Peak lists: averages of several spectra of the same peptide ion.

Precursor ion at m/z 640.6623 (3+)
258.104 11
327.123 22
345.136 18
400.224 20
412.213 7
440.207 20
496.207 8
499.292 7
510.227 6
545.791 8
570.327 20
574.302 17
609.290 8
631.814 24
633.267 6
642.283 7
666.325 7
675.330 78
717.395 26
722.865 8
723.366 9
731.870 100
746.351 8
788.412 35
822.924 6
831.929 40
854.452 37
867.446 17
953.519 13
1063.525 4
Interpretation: DAASILSN(deam)GHVHFAVPAGR (99%)
PTMs: deamidation on N8
Formula: C84H130N26O26
Matched intensity: 91%
Residues the ladder does not order: D1-A2, P16-R19
Labelled peaks: 258.104 -> b3 | 327.123 -> b4-H2O | 345.136 -> b4 | 400.224 -> y4 | 440.207 -> b5-H2O | 499.292 -> y5 | 545.791 -> y10++ | 570.327 -> y6 | 574.302 -> y11++ | 631.814 -> y12++ | 666.325 -> y13-H2O++ | 675.330 -> y13++ | 717.395 -> y7 | 722.865 -> y14-H2O++ | 723.366 -> y14-H2O++ 13C | 731.870 -> y14++ | 788.412 -> y15++ | 822.924 -> y16-H2O++ | 831.929 -> y16++ | 854.452 -> y8 | 867.446 -> y17++ | 953.519 -> y9

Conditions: Taxon: Zea mays. Peptide fragmentation: CID.